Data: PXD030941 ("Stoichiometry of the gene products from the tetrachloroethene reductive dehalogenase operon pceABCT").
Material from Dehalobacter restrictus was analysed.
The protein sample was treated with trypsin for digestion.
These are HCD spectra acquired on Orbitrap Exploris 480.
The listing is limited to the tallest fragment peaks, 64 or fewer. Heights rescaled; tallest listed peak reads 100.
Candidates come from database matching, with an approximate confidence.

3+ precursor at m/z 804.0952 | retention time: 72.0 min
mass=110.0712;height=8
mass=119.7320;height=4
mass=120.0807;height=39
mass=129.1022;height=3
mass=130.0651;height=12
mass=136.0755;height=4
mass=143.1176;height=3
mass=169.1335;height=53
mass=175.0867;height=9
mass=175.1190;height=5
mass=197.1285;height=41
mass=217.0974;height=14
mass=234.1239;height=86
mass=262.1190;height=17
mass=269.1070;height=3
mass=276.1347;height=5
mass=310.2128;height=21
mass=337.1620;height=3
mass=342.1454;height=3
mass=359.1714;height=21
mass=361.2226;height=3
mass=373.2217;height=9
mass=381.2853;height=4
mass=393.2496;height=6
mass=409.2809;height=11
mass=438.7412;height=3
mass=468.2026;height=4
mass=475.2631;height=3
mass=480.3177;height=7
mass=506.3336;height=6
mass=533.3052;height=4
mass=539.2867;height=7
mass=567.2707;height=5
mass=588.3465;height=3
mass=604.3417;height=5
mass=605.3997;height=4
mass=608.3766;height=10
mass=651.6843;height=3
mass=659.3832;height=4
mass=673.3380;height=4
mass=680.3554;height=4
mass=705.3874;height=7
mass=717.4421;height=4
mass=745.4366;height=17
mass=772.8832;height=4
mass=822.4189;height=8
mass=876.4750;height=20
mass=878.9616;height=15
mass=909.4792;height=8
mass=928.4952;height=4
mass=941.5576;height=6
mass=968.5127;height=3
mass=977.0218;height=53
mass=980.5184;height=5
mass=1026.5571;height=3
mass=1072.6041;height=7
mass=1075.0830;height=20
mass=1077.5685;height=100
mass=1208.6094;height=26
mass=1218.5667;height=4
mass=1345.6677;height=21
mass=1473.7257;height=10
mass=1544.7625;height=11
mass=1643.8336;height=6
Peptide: NFPVPVIVAQHMPAGFTASLASR
How sure: 99%
Could also be: nothing close
Formula: C110H172N30O29S; Calculated mass: 2409.2627 Da; Error: +0.4 ppm; Intensity explained: 80%; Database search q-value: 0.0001; Protein match: Protein-glutamate methylesterase/protein-glutamine glutaminase (cheB, A0A857DMB8); Residues: 206-228; Taxon: Dehalobacter restrictus; Measured neutral mass: 2409.264 Da
Annotation:
110.0712 imm. H
120.0807 imm. F
169.1335 PV-CO internal
175.1190 y1+
197.1285 PV internal
234.1239 a2+
262.1190 b2+
269.1070 HM internal
276.1347 AGF internal
310.2128 PVI internal
337.1620 AQH internal
342.1454 b3-NH3+
359.1714 b3+
393.2496 PVPV internal
409.2809 VPVI internal
468.2026 AQHM internal
480.3177 PVIVA internal
506.3336 PVPVI internal
533.3052 y5+
539.2867 y11++
604.3417 y6+
605.3997 PVPVIV internal
608.3766 PVIVAQ internal
673.3380 y13++
705.3874 y7+
772.8832 y15++
822.4189 y16++
878.9616 y17++
909.4792 y9+
928.4952 y18++
968.5127 y19-NH3++
977.0218 y19++
980.5184 y10+
1026.5571 y20++
1077.5685 y11+
1208.6094 y12+
1345.6677 y13+
1473.7257 y14+
1544.7625 y15+
1643.8336 y16+